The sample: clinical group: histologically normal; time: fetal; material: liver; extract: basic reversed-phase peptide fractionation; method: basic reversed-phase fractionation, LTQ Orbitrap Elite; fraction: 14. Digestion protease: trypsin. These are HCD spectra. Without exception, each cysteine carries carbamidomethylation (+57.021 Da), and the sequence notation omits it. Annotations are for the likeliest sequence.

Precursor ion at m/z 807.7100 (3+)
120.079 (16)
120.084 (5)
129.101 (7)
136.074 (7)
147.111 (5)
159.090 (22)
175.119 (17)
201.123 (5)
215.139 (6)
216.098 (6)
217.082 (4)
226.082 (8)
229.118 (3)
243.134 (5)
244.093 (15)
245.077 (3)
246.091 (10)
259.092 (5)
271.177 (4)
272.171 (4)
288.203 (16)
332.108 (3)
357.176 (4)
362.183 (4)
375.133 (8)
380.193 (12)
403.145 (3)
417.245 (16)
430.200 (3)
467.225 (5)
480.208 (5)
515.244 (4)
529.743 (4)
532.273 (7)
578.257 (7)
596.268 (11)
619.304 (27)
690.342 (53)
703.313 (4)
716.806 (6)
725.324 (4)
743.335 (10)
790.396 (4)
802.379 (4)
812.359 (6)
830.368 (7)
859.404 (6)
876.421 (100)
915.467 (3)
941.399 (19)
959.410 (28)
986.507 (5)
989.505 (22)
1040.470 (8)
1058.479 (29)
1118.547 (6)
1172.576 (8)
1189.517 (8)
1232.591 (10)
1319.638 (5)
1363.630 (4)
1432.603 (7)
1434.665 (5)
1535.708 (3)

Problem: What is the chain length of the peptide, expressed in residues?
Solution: Its length is 20 residues.

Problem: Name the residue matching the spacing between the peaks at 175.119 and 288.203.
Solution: For a gap of 113.084, the match is leucine or isoleucine (L/I), with residue mass 113.084.

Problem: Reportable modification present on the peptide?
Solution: Yes, it has deamidation on Q18.

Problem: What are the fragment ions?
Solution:
y1 +R 175.119
y2 +I 288.203
y3 +Q[Deamidated] 417.245
y4 +D 532.273
y5 +S 619.304
y6 +A 690.342
y7 +W 876.421
y8 +I 989.505
y9 +E 1118.547
y10 +N 1232.591
y11 +M 1363.630
b2 +EL 243.134
b3 +H 380.193
b4 +S 467.225
b5 +E 596.268
b6 +F 743.335
b7 +S 830.368
b8 +E 959.410
b8++ 480.208
b9 +V 1058.479
b9++ 529.743
b10 +M 1189.517
b12 +NE 1432.603
b12++ 716.806
y2-NH3 271.177
y4-NH3 515.244
y7-NH3++ 430.200
b3-H2O 362.183
b5-H2O 578.257
b6-H2O 725.324
b7-H2O 812.359
b8-H2O 941.399
b9-H2O 1040.470
a2 215.139
internal EV-CO 201.123
internal NE-CO 216.098
internal SE 217.082
internal NE-H2O 226.082
internal EV 229.118
internal NE 244.093
internal DQ[Deamidated] 245.077
internal MN 246.091
internal SDQ[Deamidated] 332.108
internal NEI 357.176
internal MNE 375.133
internal ASDQ[Deamidated] 403.145
imm F 120.079
imm W 159.090

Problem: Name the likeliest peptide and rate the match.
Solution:
  ELHSEFSEVMNEIWASDQ[Deamidated]IR (confident)

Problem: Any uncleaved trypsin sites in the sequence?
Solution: There are none.

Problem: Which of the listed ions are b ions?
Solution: b2, b3, b4, b5, b6, b7, b8, b9, b10 and b12.

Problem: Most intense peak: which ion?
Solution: m/z 876.421 is y7: the last 7 residues (WASDQIR), charge 1+.